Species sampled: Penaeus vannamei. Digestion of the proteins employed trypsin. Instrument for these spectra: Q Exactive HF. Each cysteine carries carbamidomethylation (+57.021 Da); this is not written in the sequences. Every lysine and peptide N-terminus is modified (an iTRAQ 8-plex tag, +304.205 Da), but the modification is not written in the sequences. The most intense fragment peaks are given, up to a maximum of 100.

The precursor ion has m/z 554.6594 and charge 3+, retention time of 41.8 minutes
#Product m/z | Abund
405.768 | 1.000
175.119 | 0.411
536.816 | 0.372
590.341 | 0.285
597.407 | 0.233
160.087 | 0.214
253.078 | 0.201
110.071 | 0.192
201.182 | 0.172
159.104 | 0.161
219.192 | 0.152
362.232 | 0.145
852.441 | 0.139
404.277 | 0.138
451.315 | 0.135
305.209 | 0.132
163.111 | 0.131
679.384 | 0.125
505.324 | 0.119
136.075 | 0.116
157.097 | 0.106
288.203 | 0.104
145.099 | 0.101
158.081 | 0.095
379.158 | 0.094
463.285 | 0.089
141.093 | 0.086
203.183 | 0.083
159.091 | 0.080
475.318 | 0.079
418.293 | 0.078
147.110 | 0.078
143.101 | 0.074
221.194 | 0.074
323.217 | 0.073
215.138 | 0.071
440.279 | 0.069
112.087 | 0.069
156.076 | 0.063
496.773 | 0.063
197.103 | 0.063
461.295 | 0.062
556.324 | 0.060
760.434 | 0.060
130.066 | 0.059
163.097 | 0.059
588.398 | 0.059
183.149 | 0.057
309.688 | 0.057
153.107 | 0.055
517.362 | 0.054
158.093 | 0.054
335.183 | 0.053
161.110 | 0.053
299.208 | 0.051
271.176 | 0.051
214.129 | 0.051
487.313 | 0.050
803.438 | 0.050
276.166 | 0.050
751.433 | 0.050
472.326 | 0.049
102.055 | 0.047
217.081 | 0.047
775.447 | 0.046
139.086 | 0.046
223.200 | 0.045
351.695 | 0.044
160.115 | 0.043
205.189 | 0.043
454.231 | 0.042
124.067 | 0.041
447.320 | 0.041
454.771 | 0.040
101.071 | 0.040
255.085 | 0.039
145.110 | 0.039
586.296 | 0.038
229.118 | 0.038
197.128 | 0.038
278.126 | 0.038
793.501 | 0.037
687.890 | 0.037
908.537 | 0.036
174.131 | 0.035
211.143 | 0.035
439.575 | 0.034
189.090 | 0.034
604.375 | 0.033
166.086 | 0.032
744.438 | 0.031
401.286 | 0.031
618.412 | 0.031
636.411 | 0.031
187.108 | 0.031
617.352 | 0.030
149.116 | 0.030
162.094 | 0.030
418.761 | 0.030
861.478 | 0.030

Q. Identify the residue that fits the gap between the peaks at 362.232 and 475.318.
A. The gap equals 113.086 and corresponds to leucine or isoleucine (L/I), which has a residue mass of 113.084.

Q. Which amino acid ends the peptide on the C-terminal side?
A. It is arginine (R).

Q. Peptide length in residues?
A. It has 12 residues.

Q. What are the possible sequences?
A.
1) GIDFN[+0.9840]GRPVILR (near certain)

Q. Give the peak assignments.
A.
* 175.119 = y1
* 288.203 = y2
* 401.286 = y3
* 597.407 = y5
* 299.208 = y5^2+
* 405.768 = y7^2+
* 463.285 = y8^2+
* 536.816 = y9^2+
* 362.232 = b1
* 475.318 = b2
* 590.341 = b3
* 852.441 = b5
* 687.890 = b10^2+
* 158.093 = y1-17
* 271.176 = y2-17
* 793.501 = y7-17
* 908.537 = y8-17
* 454.771 = y8-17^2+
* 447.320 = a2
* 112.087 = immonium R-17

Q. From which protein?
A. Prophenoloxidase-1 (C7M84_021009, A0A3R7LRU7), residues 504 to 515 (shared; other genes: 3).

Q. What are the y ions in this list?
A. y1, y2, y3, y5, y7, y8 and y9.

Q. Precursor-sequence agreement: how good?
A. Using the theoretical m/z of 554.6595, one obtains an error of -0.2 ppm.

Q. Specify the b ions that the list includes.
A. b1, b2, b3, b5 and b10.